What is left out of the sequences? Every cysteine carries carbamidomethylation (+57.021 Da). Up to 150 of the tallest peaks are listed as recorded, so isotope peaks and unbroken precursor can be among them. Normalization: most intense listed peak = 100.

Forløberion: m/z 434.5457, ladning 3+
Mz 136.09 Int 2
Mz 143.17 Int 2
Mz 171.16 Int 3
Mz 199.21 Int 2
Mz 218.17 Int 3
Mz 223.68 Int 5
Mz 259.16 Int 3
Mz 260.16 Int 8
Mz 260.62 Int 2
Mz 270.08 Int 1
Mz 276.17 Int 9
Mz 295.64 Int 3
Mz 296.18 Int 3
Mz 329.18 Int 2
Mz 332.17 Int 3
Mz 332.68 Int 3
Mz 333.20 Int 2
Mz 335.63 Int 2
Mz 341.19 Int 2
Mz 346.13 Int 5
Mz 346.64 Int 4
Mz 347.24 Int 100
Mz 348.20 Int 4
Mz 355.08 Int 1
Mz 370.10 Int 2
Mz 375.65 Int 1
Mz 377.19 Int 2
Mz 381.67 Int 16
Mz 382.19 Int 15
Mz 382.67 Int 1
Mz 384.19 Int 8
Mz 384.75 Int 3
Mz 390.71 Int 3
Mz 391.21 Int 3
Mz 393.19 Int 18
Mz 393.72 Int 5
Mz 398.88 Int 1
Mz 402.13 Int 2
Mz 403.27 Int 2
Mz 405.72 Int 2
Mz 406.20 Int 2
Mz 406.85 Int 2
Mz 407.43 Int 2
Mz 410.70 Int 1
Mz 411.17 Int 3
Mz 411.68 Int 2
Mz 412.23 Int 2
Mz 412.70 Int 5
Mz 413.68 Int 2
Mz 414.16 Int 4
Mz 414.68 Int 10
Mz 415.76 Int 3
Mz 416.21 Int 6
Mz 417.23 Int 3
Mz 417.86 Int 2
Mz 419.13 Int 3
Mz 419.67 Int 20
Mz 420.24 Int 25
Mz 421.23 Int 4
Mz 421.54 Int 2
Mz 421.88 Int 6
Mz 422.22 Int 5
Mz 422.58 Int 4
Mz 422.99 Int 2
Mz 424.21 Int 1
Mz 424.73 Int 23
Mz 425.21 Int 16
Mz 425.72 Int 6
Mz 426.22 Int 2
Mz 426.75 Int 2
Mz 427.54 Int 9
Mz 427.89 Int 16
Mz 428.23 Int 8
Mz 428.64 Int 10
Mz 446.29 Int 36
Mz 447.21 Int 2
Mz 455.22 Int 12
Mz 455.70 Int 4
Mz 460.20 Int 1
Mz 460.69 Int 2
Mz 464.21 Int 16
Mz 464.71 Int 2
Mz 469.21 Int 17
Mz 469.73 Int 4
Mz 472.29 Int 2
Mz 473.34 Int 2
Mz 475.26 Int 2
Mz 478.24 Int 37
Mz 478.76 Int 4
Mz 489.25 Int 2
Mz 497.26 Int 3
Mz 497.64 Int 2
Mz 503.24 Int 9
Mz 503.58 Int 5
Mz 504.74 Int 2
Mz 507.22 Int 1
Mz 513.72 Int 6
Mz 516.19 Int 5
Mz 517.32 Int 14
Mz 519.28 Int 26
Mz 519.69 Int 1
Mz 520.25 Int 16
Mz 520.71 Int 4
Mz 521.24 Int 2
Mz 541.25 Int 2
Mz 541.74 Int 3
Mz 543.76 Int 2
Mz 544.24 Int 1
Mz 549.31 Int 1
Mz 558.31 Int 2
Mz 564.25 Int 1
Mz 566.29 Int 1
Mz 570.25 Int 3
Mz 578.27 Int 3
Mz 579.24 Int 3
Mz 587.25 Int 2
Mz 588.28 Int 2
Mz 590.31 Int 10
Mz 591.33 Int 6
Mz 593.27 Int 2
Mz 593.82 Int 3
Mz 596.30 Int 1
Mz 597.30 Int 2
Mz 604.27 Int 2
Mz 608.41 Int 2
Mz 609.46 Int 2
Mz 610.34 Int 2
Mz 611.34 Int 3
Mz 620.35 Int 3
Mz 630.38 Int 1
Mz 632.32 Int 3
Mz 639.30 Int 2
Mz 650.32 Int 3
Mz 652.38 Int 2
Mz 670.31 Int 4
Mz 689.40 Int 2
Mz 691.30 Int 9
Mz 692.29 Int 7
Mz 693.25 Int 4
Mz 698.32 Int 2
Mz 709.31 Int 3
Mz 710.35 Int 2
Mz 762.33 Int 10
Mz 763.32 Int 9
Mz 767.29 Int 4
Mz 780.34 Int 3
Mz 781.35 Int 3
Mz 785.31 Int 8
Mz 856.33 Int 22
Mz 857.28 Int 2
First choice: SQHYPGDAVATR
Match confidence: almost certain, 99%
Alternative assignments: n/a
Modified residues: none | Molecular formula: C55H84N18O19 | Monoisotopic mass: 1300.6160 Da | Mass error: -0.6 ppm | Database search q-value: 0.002 | Measured neutral mass: 1300.615 Da
Ions assigned: 276.17 y2 | 347.24 y3 | 393.19 b7++ | 419.67 b8-H2O++ | 446.29 y4 | 447.21 y4 isotope | 469.21 b9-H2O++ | 478.24 b9++ | 516.19 b4 | 517.32 y5 | 632.32 y6 | 670.31 b6 | 689.40 y7 | 785.31 b7 | 856.33 b8 | 857.28 b8 isotope

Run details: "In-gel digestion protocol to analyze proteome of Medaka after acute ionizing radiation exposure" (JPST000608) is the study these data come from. Proteins were cut into peptides with trypsin. Low-resolution MS/MS; allow 0.5 m/z on fragment masses.